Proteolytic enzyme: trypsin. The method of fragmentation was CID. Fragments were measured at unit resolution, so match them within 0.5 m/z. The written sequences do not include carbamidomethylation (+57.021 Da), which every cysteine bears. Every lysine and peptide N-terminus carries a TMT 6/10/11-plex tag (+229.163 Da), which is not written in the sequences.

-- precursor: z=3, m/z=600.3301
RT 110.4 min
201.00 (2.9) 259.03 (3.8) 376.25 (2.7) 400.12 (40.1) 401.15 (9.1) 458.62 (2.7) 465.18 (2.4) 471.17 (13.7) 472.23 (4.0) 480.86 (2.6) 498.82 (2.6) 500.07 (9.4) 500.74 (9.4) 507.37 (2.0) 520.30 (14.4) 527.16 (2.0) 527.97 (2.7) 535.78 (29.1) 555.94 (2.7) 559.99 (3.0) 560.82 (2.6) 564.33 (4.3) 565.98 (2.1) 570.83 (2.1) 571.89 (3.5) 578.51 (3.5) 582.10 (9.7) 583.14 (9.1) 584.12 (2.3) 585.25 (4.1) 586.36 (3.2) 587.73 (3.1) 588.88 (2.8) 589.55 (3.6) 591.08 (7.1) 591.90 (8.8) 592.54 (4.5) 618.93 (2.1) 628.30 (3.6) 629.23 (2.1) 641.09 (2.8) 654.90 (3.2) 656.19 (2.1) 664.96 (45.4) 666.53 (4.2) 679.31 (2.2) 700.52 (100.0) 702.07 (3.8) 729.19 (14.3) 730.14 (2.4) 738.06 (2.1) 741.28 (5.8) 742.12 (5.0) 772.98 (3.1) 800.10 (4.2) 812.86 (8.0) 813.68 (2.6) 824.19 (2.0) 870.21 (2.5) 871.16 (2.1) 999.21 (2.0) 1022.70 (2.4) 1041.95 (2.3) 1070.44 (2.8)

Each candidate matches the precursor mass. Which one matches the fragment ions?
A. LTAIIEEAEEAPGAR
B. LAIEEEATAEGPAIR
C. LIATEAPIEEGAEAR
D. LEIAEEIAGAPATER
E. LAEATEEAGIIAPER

A, that is, LTAIIEEAEEAPGAR.

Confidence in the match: high, 99%
Annotation:
400.12: y4
471.17: y5
729.19: y7
465.18: y9²⁺
628.30: b4
741.28: b5
500.74: b7²⁺
1070.44: b8
535.78: b8²⁺
664.96: b10²⁺
700.52: b11²⁺
812.86: b14²⁺
582.10: y6-H2O
401.15: y4 iso1
472.23: y5 iso1
730.14: y7 iso1